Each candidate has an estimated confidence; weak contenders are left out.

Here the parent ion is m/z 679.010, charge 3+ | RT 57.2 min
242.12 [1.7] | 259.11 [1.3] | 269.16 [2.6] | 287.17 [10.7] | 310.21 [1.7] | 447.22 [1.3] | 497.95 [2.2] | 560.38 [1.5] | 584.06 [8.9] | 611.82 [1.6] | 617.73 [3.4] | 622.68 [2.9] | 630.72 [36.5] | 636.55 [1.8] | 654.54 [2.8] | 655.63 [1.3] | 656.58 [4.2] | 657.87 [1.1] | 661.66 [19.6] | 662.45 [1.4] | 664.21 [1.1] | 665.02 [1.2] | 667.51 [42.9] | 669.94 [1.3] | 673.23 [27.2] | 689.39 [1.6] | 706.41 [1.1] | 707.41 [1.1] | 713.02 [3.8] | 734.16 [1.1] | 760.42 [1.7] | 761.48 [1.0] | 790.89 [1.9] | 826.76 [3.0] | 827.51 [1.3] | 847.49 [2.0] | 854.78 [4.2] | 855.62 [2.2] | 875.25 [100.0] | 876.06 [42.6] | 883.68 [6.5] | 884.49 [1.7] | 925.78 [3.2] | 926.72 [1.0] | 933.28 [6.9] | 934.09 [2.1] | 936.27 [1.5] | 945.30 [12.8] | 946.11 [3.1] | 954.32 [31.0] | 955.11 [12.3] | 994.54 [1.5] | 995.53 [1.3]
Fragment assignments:
847.49	y7
656.58	y11++
713.02	y12++ +I
826.76	y14++ +NL
875.25	y15++ +P
584.06	y15+++
925.78	y16++ +T
954.32	y17++ +G
287.17	b4
269.16	b4-H2O
945.30	b18++ or y17-H2O++
673.23	precursor-H2O+++
ID: GAGTPNLISTEFSAELHYK (99%)
Monoisotopic mass: 2034.0058 Da
Species: Mus musculus
Order not fixed by the main ion series: G1-A2, N6-L7, S9-F12, S13-K19

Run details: Organism of origin: Mus musculus. Sample details: material: purified recombinant protein (ISM1-His); genotype: recombinant His-tagged Ism1; method: LC-MS, 6220 time-of-flight. The sample was digested using trypsin. Fragmentation method: CID. The fragment scans are low resolution (about ±0.5 m/z).